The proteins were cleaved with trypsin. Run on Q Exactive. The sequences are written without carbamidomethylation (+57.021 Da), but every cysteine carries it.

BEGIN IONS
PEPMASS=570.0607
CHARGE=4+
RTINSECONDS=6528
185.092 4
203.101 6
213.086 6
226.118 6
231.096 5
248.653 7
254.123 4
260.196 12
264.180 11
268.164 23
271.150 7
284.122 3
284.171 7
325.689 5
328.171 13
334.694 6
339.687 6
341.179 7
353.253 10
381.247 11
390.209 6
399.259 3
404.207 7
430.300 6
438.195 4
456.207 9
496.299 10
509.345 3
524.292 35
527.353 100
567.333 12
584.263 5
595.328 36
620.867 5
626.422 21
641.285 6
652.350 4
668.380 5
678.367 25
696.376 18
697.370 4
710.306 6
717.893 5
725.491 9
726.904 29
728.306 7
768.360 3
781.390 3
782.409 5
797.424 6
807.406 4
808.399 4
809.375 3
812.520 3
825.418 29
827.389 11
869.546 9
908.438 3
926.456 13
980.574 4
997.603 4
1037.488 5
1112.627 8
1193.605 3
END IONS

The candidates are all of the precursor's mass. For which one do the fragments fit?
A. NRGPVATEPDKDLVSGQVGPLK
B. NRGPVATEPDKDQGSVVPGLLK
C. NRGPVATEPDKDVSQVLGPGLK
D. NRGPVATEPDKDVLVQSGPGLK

The answer is B. Count of matched b and y ions: 14 for A, 19 for B, 13 for C and 13 for D.

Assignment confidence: almost certain, 99%
What each peak is: internal PD-CO 185.092, internal TE-CO 203.101, internal PD 213.086, internal TE 231.096, b2-NH3 254.123, y2 260.196, y5 2+ 264.180, internal PVA 268.164, b2 271.150, b3 328.171, b7-H2O 2+ 339.687, internal PDK 341.179, internal PGLL 381.247, b8-H2O 2+ 404.207, y4 430.300, internal PDKD 456.207, a5 496.299, b5 524.292, y5 527.353, a6 567.333, internal PDKDQ 584.263, b6 595.328, y12 2+ 620.867, y6 626.422, internal PDKDQG 641.285, a7 668.380, b7 696.376, y14-H2O 2+ 717.893, y7 725.491, y14 2+ 726.904, b15-NH3 2+ 768.360, a8 797.424, b8-H2O 807.406, b8-NH3 808.399, y8 812.520, b8 825.418, y9 869.546, y10-NH3 980.574, y10 997.603, b10 1037.488, y11 1112.627